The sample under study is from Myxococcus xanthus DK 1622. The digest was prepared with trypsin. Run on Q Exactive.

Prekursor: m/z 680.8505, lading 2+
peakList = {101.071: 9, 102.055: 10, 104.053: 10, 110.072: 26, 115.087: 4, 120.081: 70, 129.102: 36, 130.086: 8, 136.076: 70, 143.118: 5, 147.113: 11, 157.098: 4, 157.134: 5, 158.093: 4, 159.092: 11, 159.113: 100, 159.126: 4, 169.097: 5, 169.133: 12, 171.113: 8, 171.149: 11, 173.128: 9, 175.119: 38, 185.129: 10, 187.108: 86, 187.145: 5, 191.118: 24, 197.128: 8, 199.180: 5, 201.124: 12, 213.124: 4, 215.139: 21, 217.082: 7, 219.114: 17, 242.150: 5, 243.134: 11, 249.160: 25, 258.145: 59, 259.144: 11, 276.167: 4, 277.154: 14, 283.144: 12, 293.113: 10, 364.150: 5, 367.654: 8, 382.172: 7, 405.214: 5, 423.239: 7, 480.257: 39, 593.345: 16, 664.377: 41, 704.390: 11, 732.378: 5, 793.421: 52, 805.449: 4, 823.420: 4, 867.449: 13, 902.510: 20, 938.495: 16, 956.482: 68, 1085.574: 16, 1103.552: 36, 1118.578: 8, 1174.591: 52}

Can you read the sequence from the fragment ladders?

Neutral mass 1359.686 Da (precursor m/z 680.8505, 2+).

Here is the y series, read from the C-terminus and starting from water plus a proton (19.018):
y1 175.119: +156.101 = R
y2 276.167: +101.048 = T
y3 423.239: +147.072 = F
y4 480.257: +57.018 = G
y5 593.345: +113.088 = L/I
y6 664.377: +71.032 = A
y7 793.421: +129.044 = E
y8 956.482: +163.061 = Y
y9 1103.552: +147.070 = F
y10 1174.591: +71.039 = A
Delta mass, final y ion to intact peptide (MH+): 186.10 = a gap that fits S + V (order open)

The b series goes from the N-terminus, and its starting value is a proton (1.007):
b2 187.108: +186.101 = a gap that fits S + V (order open)
b3 258.145: +71.037 = A
b4 405.214: +147.069 = F

That gives <gap 186.101>AFYEALGFTR; these steps do not settle the rest. Mass does not tell L from I, so L stands for either.

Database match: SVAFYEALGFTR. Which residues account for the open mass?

- SV: calculated 186.100, observed 186.101
Calculated mass 1359.682 Da; observed 1359.686 Da.

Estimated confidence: 0.99
Fragment ions: 102.055 = Imm-E | 120.081 = Imm-F | 136.076 = Imm-Y | 143.118 = int VA-CO | 157.134 = int AL-CO | 158.093 = y1-NH3 | 159.113 = a2 | 169.097 = b2-H2O | 171.113 = int VA | 175.119 = y1 | 185.129 = int AL | 187.108 = b2 | 191.118 = int AF-CO | 219.114 = int AF | 242.150 = int ALG | 258.145 = b3 | 276.167 = y2 | 293.113 = int YE | 364.150 = int YEA | 405.214 = b4 | 423.239 = y3 | 480.257 = y4 | 593.345 = y5 | 664.377 = y6 | 793.421 = y7 | 956.482 = y8 | 1103.552 = y9 | 1174.591 = y10